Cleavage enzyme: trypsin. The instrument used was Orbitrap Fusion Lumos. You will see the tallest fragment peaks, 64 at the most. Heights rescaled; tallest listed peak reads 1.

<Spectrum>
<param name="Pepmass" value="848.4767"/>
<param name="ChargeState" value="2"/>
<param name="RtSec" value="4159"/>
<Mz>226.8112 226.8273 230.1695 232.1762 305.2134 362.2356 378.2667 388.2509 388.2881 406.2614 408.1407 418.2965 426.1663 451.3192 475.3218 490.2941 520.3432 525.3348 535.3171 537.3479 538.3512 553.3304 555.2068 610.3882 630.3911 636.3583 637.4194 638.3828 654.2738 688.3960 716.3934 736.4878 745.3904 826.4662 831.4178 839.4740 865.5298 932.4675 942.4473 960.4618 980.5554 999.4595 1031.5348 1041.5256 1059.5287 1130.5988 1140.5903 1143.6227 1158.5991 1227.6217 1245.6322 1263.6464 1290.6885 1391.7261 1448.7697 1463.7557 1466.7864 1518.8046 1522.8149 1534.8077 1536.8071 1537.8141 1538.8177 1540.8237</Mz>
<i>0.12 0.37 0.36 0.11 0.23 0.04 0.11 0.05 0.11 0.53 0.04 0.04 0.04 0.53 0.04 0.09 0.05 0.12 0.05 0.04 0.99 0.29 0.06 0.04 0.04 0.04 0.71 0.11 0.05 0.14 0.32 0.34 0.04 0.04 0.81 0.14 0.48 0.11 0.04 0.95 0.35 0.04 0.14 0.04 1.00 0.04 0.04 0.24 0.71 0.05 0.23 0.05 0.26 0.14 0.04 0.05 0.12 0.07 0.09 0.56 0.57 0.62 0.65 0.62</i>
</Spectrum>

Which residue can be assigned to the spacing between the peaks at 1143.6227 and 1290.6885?
Measured gap 147.0658 versus residue mass 147.0684: a match to phenylalanine (F).

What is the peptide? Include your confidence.
(tmtpro)-TFYDEVVSK(tmtpro) [0.99]

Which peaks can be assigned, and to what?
[(305.2134, "intact tag"), (378.2667, "a1"), (406.2614, "b1"), (408.1407, "int(YDE)"), (426.1663, "int(FYD)"), (451.3192, "y1"), (520.3432, "y2-H2O"), (525.3348, "a2"), (535.3171, "b2-H2O"), (538.3512, "y2"), (553.3304, "b2"), (555.2068, "int(FYDE)"), (637.4194, "y3"), (688.3960, "a3"), (716.3934, "b3"), (736.4878, "y4"), (831.4178, "b4"), (839.4740, "p-H2O 2+"), (865.5298, "y5"), (932.4675, "a5"), (942.4473, "b5-H2O"), (960.4618, "b5"), (980.5554, "y6"), (1031.5348, "a6"), (1041.5256, "b6-H2O"), (1059.5287, "b6"), (1130.5988, "a7"), (1140.5903, "b7-H2O"), (1143.6227, "y7"), (1158.5991, "b7"), (1227.6217, "b8-H2O"), (1245.6322, "b8"), (1290.6885, "y8")]

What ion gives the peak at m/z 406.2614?
The m/z 406.2614 peak is b1, meaning the first residue (T), charge 1+.

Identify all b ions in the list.
b1, b2, b3, b4, b5, b6, b7 and b8.